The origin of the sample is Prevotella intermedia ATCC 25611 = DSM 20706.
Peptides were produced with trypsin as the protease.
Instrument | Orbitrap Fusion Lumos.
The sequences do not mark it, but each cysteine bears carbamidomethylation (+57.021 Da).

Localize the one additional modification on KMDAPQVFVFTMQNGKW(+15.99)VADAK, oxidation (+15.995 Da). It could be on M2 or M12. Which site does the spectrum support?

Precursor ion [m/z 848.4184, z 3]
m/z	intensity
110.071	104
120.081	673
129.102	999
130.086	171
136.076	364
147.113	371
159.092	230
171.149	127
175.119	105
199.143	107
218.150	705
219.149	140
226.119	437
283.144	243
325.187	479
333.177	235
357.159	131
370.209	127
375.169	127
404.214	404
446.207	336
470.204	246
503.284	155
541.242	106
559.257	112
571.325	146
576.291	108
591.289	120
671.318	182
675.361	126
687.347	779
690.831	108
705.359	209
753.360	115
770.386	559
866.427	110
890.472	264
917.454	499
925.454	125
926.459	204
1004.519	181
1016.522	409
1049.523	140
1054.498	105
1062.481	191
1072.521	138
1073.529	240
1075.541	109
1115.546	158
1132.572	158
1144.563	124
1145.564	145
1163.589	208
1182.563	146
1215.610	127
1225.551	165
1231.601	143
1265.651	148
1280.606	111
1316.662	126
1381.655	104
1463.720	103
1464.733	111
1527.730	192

The modification sits at M12, so the peptide is KMDAPQVFVFTM(+15.99)QNGKW(+15.99)VADAK. What is seen for b7 at 770.386, b8 at 917.454 and b9 at 1016.522 fits M12 and does not fit M2.

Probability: 90%
Peak assignments: imm F = 120.081, y1-18 = 129.102, y1-17 = 130.086, y1 = 147.113, imm W = 159.092, y2 = 218.150, internal PQ = 226.119, internal PQV = 325.187, y3 = 333.177, b3-18 = 357.159, b3 = 375.169, y4 = 404.214, b4 = 446.207, y5 = 503.284, internal PQVFV = 571.325, b6 = 671.318, y6-18 = 687.347, y12^2+ = 690.831, y6 = 705.359, b7-17 = 753.360, b7 = 770.386, y8 = 890.472, b8 = 917.454, y9 = 1004.519, b9 = 1016.522, y18^2+ = 1049.523, y10-17 = 1115.546, y10 = 1132.572, b10 = 1163.589, y11-64 = 1215.610, y12-64 = 1316.662, y13-64 = 1463.720, y13-64 iso1 = 1464.733, y13 = 1527.730